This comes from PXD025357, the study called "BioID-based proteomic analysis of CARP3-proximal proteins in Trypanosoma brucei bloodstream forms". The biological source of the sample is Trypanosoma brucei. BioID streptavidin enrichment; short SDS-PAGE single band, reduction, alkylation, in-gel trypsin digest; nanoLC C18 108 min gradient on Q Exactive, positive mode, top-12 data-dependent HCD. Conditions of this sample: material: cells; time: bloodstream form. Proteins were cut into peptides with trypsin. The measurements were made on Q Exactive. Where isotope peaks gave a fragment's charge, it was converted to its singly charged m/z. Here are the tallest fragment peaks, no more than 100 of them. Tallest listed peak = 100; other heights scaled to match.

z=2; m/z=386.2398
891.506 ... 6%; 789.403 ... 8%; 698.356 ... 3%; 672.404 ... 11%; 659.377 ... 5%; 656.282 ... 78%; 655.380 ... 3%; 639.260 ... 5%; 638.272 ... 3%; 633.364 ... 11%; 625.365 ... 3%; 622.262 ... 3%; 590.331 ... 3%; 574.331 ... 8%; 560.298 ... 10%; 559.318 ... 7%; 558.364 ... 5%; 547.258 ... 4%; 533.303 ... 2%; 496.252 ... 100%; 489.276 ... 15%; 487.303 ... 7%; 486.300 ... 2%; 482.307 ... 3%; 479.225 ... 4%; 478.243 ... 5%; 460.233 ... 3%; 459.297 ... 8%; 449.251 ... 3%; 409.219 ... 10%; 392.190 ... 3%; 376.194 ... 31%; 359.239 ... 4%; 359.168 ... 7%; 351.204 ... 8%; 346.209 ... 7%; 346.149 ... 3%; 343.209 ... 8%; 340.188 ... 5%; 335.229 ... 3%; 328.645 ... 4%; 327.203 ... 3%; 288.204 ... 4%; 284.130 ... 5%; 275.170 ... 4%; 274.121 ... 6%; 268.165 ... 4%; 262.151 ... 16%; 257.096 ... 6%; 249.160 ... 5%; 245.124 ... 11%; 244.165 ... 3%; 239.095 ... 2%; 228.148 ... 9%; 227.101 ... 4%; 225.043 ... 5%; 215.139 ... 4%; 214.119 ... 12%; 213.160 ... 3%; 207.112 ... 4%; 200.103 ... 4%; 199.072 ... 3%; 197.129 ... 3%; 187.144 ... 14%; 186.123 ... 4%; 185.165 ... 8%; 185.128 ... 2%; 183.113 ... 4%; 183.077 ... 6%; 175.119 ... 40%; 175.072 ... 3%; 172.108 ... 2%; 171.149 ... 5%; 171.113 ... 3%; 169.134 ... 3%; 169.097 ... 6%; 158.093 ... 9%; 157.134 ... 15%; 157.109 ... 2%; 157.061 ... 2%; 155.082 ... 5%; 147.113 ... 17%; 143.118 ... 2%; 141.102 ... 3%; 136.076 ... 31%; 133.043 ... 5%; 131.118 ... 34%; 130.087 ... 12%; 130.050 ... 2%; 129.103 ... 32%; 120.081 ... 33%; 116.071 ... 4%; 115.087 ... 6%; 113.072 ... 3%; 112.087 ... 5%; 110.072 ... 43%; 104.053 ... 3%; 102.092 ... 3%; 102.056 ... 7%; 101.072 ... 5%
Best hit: VNVLAQK, probability 0.90
Elemental formula: C34H62N10O10; Protein: Kinesin-like protein (Tb06.28P18.680, Q585N4); Location: 497-503; Precursor neutral mass: 770.465 Da
Identified fragments: y1 = 147.113 | y2 = 275.170 | y3 = 346.209 | y4 = 459.297 | y5 = 558.364 | y6 = 672.404 | b2 = 214.119 | b6 = 625.365 | y1-H2O = 129.103 | y1-NH3 = 130.087 | y6-NH3 = 655.380 | a2 = 186.123 | imm Q = 101.072